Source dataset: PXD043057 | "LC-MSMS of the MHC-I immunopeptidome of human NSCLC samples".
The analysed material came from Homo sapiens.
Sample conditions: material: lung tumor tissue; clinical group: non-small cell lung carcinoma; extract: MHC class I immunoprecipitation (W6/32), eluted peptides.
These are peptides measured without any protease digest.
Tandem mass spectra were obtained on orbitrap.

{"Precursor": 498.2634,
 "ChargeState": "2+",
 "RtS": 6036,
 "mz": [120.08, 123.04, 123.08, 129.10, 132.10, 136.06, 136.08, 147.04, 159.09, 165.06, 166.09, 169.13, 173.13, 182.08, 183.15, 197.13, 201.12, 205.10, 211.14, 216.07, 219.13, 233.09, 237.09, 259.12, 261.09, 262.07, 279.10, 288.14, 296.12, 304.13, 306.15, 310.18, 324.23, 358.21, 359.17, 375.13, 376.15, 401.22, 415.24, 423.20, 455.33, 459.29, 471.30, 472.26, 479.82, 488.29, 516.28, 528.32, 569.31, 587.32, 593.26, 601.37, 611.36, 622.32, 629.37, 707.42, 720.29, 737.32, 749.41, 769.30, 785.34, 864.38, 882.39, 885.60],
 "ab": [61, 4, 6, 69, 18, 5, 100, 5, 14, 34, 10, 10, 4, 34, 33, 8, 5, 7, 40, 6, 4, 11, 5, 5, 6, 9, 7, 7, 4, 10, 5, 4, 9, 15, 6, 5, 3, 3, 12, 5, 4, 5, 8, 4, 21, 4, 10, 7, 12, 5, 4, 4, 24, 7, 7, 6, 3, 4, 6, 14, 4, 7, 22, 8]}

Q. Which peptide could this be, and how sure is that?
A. IPIFGTANY
Confidence: 0.99

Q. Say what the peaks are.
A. imm(Y) at 136.08, imm(F) at 120.08, b2 at 211.14, y1 at 182.08, a2 at 183.15, b6-18 at 611.36, int. PIF at 358.21, int. PIFG at 415.24, int. PIFGT at 516.28, b3 at 324.23, b4 at 471.30, y2-17 at 279.10, b5 at 528.32, b6 at 629.37, int. FG at 205.10, int. FGT-18 at 288.14, int. FGT at 306.15, int. PIFGTA at 587.32, a6 at 601.37, y2 at 296.12

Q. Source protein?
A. Immunoglobulin heavy variable 1-69D (IGHV1-69D, A0A0B4J2H0), residues 71 to 79 (other genes whose proteins hold it: 1).

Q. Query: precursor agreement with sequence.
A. Theoretical m/z = 498.2635, thus error = -0.1 ppm.